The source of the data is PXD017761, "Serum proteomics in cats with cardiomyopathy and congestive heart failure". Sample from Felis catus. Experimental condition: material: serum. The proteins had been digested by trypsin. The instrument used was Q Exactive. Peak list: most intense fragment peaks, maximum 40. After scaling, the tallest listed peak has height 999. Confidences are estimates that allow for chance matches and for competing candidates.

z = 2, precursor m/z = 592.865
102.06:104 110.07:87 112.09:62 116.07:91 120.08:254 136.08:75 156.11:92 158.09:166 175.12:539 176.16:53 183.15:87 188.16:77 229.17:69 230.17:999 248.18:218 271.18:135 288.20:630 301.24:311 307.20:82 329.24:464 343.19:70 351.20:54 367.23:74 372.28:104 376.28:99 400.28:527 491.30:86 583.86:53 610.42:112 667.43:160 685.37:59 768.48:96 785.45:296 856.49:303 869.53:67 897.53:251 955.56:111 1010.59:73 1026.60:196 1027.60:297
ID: [+229.1629]-VAPLGTELR [99%]
Mods: a TMT 6/10/11-plex tag on the N-terminus
Molecular formula: C50[13C]4H94N13[15N]O15
Intensity explained: 70%
Backbone bonds with an ion: 7 of 8
Neutral mass: 1183.715 Da
Assignments:
y1: 175.12
y2: 288.20
y7: 785.45
y8: 856.49
b1: 329.24
b2: 400.28
b4: 610.42
b5: 667.43
b6: 768.48
b7: 897.53
y1-NH3: 158.09
y2-NH3: 271.18
a1: 301.24
a2: 372.28
a7: 869.53
precursor-H2O^2: 583.86
immonium E: 102.06
immonium R-NH3: 112.09
intact tag: 230.17